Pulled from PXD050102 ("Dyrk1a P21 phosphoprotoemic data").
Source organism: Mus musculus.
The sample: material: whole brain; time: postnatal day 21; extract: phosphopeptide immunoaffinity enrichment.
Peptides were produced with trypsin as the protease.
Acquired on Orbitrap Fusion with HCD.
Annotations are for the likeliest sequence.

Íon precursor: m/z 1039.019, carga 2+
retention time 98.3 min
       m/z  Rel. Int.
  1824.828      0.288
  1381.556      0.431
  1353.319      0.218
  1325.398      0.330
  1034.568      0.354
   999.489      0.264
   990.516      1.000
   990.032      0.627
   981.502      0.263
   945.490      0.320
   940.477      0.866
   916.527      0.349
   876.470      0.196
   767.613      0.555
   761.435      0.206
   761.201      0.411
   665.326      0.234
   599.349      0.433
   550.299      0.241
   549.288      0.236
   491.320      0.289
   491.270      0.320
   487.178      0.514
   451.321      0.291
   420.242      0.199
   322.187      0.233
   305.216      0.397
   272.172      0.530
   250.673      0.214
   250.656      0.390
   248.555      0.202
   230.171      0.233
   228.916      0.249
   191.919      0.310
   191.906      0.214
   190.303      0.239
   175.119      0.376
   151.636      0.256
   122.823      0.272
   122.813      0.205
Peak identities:
m/z 451.321: y1 +K(tmtpro)
m/z 1034.568: y6
m/z 420.242: b1 +(tmtpro)-D
m/z 549.288: b2 +E
m/z 761.435: b4 +VL
m/z 876.470: b5 +D
m/z 945.490: b6-H3PO4
m/z 990.032: precursor-H3PO4²⁺
m/z 305.216: whole tag
Possible sequences:
1. (tmtpro)-DEVLDS(ph)PEDLEK(tmtpro), probability 99%
Mods: a TMTpro tag on the N-terminus, phosphorylation on S6 and a TMTpro tag on K12
Chemical formula: C74[13C]14H144N15[15N]4O35P
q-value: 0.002
Protein match: Ankyrin-2 (Ank2, Q8C8R3)
Residues: 1092-1103
Taxon: Mus musculus
Precursor neutral mass: 2076.023 Da
Cleavage: one end was not made by the enzyme
Residues the ladder does not order: V3-L4, P7-E11